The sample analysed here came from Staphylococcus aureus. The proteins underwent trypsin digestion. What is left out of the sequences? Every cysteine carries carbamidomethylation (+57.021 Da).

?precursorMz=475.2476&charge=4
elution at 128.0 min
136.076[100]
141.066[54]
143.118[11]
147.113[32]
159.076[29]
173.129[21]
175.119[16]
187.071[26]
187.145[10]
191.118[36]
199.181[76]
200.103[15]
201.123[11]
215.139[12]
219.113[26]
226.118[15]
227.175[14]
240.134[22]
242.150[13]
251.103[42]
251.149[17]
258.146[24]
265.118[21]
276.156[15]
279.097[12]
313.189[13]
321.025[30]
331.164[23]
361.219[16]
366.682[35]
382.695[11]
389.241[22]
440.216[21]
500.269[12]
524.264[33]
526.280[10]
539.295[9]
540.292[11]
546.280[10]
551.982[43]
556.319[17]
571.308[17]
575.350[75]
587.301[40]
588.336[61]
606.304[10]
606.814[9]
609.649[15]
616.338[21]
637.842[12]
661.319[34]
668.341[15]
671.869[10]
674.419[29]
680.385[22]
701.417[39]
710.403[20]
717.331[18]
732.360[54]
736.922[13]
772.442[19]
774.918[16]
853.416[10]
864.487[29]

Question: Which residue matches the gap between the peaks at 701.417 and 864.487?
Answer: The difference is 163.070, which corresponds to tyrosine (Y), residue mass 163.063.

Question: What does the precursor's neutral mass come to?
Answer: It comes to 1896.961 Da, via (m/z − 1.00728) × 4.

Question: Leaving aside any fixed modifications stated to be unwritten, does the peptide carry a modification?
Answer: No, nothing to report.

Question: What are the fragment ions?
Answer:
ion	m/z
Y immonium	136.076
y1	147.113
a2	159.076
b2	187.071
y2-18	258.146
y2	276.156
int IAQ	313.189
y3	389.241
y4-17	500.269
y14^3	571.308
y5	588.336
y15^3	609.649
y11-17^2	637.842
y6	701.417
y12^2	710.403
y13^2	774.918
y7	864.487

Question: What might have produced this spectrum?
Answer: ADYEKQGNKYIAQLEK (very high, 99%)

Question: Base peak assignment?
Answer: The ion Y immonium accounts for m/z 136.076: the immonium ion of tyrosine.

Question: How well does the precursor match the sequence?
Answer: The calculated m/z is 475.2468, so the error is +1.7 ppm.

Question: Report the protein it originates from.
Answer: MntC (mntC, Q8VQS9), residues 168 to 183 (shared; other genes: 1).

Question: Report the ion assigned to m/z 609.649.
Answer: The peak at m/z 609.649 is assigned to y15^3, which represents the last 15 residues (DYEKQGNKYIAQLEK), charge 3+.